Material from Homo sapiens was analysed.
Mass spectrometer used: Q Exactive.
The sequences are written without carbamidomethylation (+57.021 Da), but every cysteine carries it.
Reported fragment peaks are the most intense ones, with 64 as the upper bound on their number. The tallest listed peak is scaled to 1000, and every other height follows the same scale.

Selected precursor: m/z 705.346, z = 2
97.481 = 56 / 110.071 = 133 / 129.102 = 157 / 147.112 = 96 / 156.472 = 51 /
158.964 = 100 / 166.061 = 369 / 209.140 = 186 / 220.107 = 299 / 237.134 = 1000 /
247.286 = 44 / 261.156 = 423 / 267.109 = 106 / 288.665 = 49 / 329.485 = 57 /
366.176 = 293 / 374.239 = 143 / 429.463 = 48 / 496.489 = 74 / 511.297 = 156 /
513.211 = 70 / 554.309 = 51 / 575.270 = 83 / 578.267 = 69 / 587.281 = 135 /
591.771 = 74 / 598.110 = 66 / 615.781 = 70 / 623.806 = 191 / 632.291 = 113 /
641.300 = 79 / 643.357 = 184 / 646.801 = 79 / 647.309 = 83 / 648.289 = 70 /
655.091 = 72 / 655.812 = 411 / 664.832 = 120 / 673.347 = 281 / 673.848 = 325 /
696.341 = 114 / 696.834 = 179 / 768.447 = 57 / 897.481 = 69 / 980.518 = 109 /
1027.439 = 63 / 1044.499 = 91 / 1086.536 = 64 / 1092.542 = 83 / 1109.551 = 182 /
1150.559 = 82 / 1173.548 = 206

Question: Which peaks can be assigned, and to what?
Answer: 147.112: y1 +K, 261.156: y2 +N, 374.239: y3 +L, 511.297: y4 +H, 897.481: y7 +EKE, 1173.548: y9 +EM(ox), 587.281: y9++, 655.812: y10++ +H, 237.134: b2 +VH, 366.176: b3 +E, 513.211: b4 +M(ox), 575.270: b9++, 632.291: b10++ +N, 129.102: y1-H2O, 980.518: y8-CH4SO, 1109.551: y9-CH4SO, 623.806: y10-CH4SO++, 646.801: y10-H2O++, 209.140: a2, 673.347: prec-CH4SO++, 696.341: prec-H2O++, 696.834: prec-NH3++, 267.109: int(HE), 110.071: immonium H, 647.309: y10-H2O++ iso1, 673.848: prec-CH4SO++ iso1

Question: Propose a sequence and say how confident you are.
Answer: VHEM(ox)EKEHLNK
Posterior probability: 99%

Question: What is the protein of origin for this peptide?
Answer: Kinesin-1 heavy chain (KIF5B, P33176), residues 680 to 690.

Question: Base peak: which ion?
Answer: The peak at m/z 237.134 is the ion b2, which here means the first 2 residues (VH), charge 1+.

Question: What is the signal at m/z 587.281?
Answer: The peak at m/z 587.281 is assigned to y9++, which represents the last 9 residues (EMEKEHLNK), charge 2+.

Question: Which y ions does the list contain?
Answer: y1, y2, y3, y4, y7, y9 and y10.